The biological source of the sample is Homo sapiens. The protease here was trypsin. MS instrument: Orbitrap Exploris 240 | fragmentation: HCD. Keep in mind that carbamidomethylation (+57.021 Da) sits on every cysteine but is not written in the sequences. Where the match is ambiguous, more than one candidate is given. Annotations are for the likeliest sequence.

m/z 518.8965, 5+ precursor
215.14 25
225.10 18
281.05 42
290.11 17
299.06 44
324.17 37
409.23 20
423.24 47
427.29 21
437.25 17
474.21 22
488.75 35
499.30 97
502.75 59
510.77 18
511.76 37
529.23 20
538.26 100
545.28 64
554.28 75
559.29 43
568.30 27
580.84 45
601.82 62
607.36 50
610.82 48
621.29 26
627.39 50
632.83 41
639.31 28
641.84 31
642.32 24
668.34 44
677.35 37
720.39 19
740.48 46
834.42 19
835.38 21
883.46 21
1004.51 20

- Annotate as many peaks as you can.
  * 499.30 = y4
* 627.39 = y5 +K
* 740.48 = y6 +L
* 427.29 = y7++ +L
* 580.84 = y10++ +GSY
* 529.23 = b4
* 642.32 = b5 +L
* 883.46 = b7 +LQ
* 510.77 = b8++ +H
* 554.28 = b9++ +S
* 610.82 = b10++ +L
* 545.28 = b9-H2O++
* 601.82 = b10-H2O++

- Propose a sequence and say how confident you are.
  DRQELLQHSLPLGSYLLKPVQR
How sure: 0.99

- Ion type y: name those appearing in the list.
  y4, y5, y6, y7 and y10.

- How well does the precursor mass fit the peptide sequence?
  Calc. m/z 518.8951, error +2.7 ppm.

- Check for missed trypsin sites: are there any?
  Yes; the enzyme missed 1, after R2.

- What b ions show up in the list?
  b4, b5, b7, b8, b9 and b10.